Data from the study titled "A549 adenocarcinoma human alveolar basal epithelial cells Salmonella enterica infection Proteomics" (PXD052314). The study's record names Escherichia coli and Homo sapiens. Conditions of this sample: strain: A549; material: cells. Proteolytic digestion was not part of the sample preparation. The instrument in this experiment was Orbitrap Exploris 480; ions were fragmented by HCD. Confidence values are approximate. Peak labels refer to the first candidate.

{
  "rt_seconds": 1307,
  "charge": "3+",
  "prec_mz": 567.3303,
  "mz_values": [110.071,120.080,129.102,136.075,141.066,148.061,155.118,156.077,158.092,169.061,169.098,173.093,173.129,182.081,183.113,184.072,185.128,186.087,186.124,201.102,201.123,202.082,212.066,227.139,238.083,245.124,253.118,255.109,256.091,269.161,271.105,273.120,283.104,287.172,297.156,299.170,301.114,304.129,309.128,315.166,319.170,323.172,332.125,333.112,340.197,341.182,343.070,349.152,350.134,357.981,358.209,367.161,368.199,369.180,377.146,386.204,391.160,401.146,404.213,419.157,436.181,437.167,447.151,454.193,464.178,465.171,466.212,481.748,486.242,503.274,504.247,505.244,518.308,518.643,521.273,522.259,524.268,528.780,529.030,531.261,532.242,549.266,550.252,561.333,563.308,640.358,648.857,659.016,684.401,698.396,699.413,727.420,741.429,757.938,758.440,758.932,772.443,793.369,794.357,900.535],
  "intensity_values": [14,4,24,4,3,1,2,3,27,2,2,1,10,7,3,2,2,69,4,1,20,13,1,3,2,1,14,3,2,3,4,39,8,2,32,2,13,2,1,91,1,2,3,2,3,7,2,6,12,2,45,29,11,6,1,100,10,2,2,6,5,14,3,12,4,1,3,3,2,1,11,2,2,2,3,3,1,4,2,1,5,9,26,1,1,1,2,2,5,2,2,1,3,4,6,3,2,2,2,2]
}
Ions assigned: 772.44 (y6) | 900.54 (y7) | 684.40 (y11^2) | 757.94 (y12^2) | 186.12 (b2) | 741.43 (b12^2) | 201.12 (y2-18) | 169.10 (b2-17) | 158.09 (b3-18^2) | 561.33 (precursor-18^3) | 110.07 (H immonium) | 120.08 (F immonium) | 758.44 (y12^2 13C)
Best hit: GKFTKTHKFRLHVT (high, 90%)
Modified residues: none
Monoisotopic mass: 1698.9682 Da
Precursor error: +0.5 ppm
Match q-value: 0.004
Source protein: 60S ribosome subunit biogenesis protein NIP7 homolog (NIP7, Q9Y221)
Location: 71-84
Protein's organism: Homo sapiens
Precursor neutral mass: 1698.969 Da
Order not shown by the fragments: G1-K2, T4-H7, F9-H12, V13-T14